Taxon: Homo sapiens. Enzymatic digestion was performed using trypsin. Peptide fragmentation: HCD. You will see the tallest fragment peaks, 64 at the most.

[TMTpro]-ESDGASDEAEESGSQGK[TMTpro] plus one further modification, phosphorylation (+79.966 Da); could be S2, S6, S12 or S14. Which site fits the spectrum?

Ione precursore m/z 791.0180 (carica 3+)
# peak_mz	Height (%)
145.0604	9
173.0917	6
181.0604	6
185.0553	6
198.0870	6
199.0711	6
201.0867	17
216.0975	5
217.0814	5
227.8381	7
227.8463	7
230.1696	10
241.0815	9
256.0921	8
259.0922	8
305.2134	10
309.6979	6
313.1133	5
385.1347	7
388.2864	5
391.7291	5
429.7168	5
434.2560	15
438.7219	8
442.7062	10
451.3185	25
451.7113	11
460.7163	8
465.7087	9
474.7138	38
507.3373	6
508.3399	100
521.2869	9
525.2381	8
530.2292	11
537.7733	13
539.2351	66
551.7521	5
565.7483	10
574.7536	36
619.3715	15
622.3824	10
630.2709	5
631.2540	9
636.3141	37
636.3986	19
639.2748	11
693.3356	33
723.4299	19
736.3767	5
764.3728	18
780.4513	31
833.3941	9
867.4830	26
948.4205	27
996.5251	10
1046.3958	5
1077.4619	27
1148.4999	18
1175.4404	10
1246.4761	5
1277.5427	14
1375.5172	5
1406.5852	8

Evidence: b2 at 521.2869, b3 at 636.3141 and b4 at 693.3356. Fits S6. Does not fit S2. It is S6, and not S12, that fits y6 at 867.4830, y7 at 996.5251 and b8 at 1175.4404. Modification at S6 explains y4 at 723.4299, y5 at 780.4513 and y6 at 867.4830; modification at S14 does not. The site is S6, that is, [TMTpro]-ESDGAS[Phospho]DEAEESGSQGK[TMTpro].

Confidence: almost certain, 99%
Annotation:
145.0604,internal-SG
173.0917,internal-EA-CO
198.0870,internal-SQ-H2O
199.0711,internal-ES-H2O
201.0867,internal-EA
216.0975,internal-SQ
217.0814,internal-ES
241.0815,internal-EE-H2O
259.0922,internal-EE
305.2134,cleaved tag
434.2560,b1
451.3185,y1
508.3399,y2
521.2869,b2
619.3715,y3-NH3
636.3141,b3
636.3986,y3
693.3356,b4
723.4299,y4
736.3767,a5
764.3728,b5
780.4513,y5
833.3941,b6-H3PO4
867.4830,y6
948.4205,b7-H3PO4
996.5251,y7
1046.3958,b7
1077.4619,b8-H3PO4
1148.4999,b9-H3PO4
1175.4404,b8
1246.4761,b9
1277.5427,b10-H3PO4
1375.5172,b10
1406.5852,b11-H3PO4